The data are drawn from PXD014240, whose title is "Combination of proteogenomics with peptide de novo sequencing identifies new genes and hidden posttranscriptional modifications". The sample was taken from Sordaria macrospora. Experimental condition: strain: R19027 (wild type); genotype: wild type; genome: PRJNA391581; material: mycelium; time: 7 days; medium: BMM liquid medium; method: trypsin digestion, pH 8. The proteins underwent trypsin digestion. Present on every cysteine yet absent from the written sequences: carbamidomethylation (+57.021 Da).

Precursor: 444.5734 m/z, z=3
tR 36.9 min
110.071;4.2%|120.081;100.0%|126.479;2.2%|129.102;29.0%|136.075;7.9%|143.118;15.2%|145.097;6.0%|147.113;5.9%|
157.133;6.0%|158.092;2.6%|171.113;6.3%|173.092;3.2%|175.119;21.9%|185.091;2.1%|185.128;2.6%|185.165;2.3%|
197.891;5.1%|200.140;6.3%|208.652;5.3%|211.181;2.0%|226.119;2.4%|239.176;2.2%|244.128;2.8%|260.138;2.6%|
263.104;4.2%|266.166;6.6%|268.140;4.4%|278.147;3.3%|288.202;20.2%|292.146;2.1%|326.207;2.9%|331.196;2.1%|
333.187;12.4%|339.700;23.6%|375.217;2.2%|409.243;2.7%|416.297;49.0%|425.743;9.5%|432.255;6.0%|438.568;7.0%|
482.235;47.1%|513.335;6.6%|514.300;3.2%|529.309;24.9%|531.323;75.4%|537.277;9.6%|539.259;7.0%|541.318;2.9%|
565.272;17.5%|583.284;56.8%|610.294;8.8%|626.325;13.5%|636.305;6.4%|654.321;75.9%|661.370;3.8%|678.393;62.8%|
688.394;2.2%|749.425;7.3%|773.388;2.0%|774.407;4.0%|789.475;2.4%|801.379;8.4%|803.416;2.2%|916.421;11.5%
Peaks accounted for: y1 +R at 175.119, y2 +L at 288.202, y3 +K at 416.297, y3^2+ at 208.652, y4 +D at 531.323, y4^2+ at 266.166, y5 +F at 678.393, y5^2+ at 339.700, y6 +A at 749.425, y6^2+ at 375.217, y7^2+ +T at 425.743, b2 +(-17.03)-QR at 268.140, b4 +VD at 482.235, b5 +T at 583.284, b5^2+ at 292.146, b6 +A at 654.321, b7 +F at 801.379, b8 +D at 916.421, y1-NH3 at 158.092, y3-NH3^2+ at 200.140, y4-NH3 at 514.300, y5-NH3 at 661.370, b5-H2O at 565.272, b6-H2O at 636.305, a6 at 626.325, a7 at 773.388, parent-H2O^3+ at 438.568, internal TA-CO at 145.097, internal TA at 173.092, internal DK at 244.128, internal FD at 263.104, Imm-F at 120.081
Shortlist:
* (-17.03)-QRVDTAFDKLR | 0.99
PTMs: cyclisation to pyroglutamate on the N-terminus; Calculated mass: 1330.6993 Da; Explained intensity: 77%; Source protein: SPX domain-containing protein (SMACR_02432, A0A8S8ZTL0); Protein positions: 74-84; Neutral mass: 1330.698 Da; Order not fixed by the main ion series: Q1-R2, V3-D4